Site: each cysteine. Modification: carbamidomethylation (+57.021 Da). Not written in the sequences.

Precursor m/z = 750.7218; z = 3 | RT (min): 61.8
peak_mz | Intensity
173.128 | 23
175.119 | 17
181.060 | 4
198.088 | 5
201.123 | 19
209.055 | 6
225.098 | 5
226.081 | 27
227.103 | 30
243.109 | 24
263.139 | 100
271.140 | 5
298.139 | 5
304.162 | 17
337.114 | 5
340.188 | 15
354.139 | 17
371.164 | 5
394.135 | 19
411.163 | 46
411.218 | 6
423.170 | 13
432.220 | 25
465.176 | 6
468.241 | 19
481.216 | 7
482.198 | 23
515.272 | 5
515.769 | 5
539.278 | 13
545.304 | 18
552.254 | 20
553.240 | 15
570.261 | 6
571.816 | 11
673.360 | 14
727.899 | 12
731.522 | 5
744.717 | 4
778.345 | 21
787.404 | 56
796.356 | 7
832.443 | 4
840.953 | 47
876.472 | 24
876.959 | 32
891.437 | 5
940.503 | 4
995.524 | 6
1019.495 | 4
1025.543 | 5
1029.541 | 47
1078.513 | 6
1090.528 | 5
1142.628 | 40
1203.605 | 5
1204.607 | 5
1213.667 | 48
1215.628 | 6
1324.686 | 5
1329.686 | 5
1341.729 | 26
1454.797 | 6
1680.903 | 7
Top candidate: QNQGAAPEIQALK(+114.04)NQLQER
Confidence in the match: 99%
Close rivals: -
Chemical formula: C93H156N32O33
Explained intensity: 74%
Bonds covered: 15 of 18
From protein: Protein Hook homolog 3 (Hook3, Q8BUK6)
Protein's organism: Mus musculus
Peak identities: 175.119 (y1), 225.098 (b2-H2O), 226.081 (b2-NH3), 227.103 (internal-PE), 243.109 (b2), 298.139 (internal-APE), 304.162 (y2), 340.188 (internal-PEI), 354.139 (b3-NH3), 371.164 (b3), 411.163 (b4-NH3), 432.220 (y3), 468.241 (internal-PEIQ), 481.216 (b5-H2O), 482.198 (b5-NH3), 515.272 (y7 2+), 515.769 (y7 2+ isotope), 539.278 (internal-PEIQA), 545.304 (y4), 552.254 (b6-H2O), 553.240 (b6-NH3), 570.261 (b6), 571.816 (y8 2+), 673.360 (y5), 727.899 (y11 2+), 744.717 (prec-H2O 3+), 778.345 (b8-H2O), 787.404 (y6), 796.356 (b8), 832.443 (y13-NH3 2+), 840.953 (y13 2+), 876.472 (y14 2+), 891.437 (b9-H2O), 940.503 (y16 2+), 995.524 (y17-H2O 2+), 1019.495 (b10-H2O), 1029.541 (y7), 1090.528 (b11-H2O), 1142.628 (y8), 1203.605 (b12-H2O), 1204.607 (b12-NH3), 1213.667 (y9), 1324.686 (y10-NH3), 1341.729 (y10), 1454.797 (y11), 1680.903 (y13)

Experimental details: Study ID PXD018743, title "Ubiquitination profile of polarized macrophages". The sample is from Mus musculus. Conditions of this sample: material: macrophages; treatment: interleukin-4; extract: K-ε-GG ubiquitin remnant peptide enrichment. The digestion used trypsin. Mass spectrometer: Q Exactive. Fragmentation method: HCD.